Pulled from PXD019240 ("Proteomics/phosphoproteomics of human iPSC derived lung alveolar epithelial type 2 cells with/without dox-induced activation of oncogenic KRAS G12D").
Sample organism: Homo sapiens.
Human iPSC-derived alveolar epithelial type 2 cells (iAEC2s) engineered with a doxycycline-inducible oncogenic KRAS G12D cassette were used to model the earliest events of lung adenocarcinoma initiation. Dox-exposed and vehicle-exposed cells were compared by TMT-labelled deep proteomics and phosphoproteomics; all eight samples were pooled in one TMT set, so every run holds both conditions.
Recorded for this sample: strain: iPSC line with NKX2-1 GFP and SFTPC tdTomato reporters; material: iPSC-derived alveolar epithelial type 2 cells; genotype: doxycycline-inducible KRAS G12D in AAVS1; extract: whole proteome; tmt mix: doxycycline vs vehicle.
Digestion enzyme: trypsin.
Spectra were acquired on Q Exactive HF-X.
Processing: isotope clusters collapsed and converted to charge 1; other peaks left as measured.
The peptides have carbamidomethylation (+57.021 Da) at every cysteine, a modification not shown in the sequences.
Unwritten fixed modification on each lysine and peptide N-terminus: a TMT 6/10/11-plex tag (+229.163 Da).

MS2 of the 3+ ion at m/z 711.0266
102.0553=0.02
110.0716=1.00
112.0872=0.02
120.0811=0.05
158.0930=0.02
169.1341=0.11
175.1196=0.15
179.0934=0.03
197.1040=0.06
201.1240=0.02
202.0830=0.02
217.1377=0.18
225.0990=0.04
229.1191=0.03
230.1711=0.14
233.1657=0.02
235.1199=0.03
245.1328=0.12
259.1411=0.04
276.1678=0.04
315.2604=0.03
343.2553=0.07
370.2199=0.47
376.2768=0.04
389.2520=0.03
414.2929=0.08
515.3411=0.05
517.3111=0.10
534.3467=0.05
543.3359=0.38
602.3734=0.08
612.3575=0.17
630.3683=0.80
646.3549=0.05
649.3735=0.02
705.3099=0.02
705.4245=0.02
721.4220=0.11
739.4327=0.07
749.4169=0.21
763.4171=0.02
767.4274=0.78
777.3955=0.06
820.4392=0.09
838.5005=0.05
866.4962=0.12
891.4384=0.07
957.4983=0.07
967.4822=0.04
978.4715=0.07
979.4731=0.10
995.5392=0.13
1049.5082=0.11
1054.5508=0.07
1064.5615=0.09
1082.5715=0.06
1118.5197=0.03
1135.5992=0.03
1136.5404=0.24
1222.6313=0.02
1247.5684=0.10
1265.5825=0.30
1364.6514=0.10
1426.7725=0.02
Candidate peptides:
  LAESHVESASNMEQLTR (very strong)
Modifications: only the fixed ones | Molecular formula: C85[13C]4H148N25[15N]O32S | Monoisotopic mass: 2130.0578 Da | Precursor error: +0.1 ppm | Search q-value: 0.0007 | Protein: Laminin subunit gamma-2 (LAMC2, Q13753) | Taxon: Homo sapiens | Precursor neutral mass: 2130.058 Da | Order not fixed by the main ion series: none
Interpreted peaks: 102.06 is imm E, 110.07 is imm H, 112.09 is imm R-NH3, 158.09 is y1-NH3, 175.12 is y1, 197.10 is int(SH-CO), 201.12 is int(VE-CO), 202.08 is int(SN), 225.10 is int(SH), 229.12 is int(VE), 230.17 is whole tag, 259.14 is y2-NH3, 276.17 is y2, 315.26 is a1, 343.26 is b1, 389.25 is y3, 414.29 is b2, 515.34 is a3, 517.31 is y4, 543.34 is b3, 602.37 is a4, 612.36 is b4-H2O, 630.37 is b4, 646.35 is y5, 739.43 is a5, 749.42 is b5-H2O, 767.43 is b5, 777.40 is y6, 838.50 is a6, 866.50 is b6, 891.44 is y7, 978.47 is y8, 995.54 is b7, 1049.51 is y9, 1064.56 is b8-H2O, 1082.57 is b8, 1118.52 is y10-H2O, 1135.60 is b9-H2O, 1136.54 is y10, 1222.63 is b10-H2O, 1247.57 is y11-H2O, 1265.58 is y11, 1364.65 is y12